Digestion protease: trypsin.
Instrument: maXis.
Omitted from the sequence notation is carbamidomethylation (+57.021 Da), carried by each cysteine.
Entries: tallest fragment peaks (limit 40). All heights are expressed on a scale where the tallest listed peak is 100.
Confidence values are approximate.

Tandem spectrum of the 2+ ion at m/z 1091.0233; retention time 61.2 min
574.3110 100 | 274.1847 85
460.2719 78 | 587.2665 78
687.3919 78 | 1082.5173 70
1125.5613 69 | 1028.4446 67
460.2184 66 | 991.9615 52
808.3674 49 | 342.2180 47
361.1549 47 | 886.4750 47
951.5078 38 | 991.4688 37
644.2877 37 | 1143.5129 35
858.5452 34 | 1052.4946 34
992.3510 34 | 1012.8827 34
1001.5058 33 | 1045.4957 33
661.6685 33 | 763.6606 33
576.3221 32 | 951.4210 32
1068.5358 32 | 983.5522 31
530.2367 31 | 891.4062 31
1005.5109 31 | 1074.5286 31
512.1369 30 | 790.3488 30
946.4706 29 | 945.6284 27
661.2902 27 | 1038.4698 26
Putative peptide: LSCVGSGFTFSSTYINWVR (confident, 99%)
Calculated monoisotopic mass: 2180.0361 Da | Mass error: -1.8 ppm | Matched intensity: 47% | Neutral mass: 2180.032 Da | Order not fixed by the main ion series: L1-C3, G5-G7, T9-F10, T13-Y14, V18-R19
Assigned peaks: 274.1847 (y(2)); 361.1549 (b(3)); 460.2184 (b(4)); 460.2719 (y(3)); 574.3110 (y(4)); 661.2902 (b(7)); 687.3919 (y(5)); 790.3488 (b(8)-H2O); 808.3674 (b(8)); 891.4062 (b(9)-H2O); 951.5078 (y(7)); 1038.4698 (b(10)-H2O); 1082.5173 (precursor-NH3++); 1125.5613 (y(9)); 1143.5129 (b(11))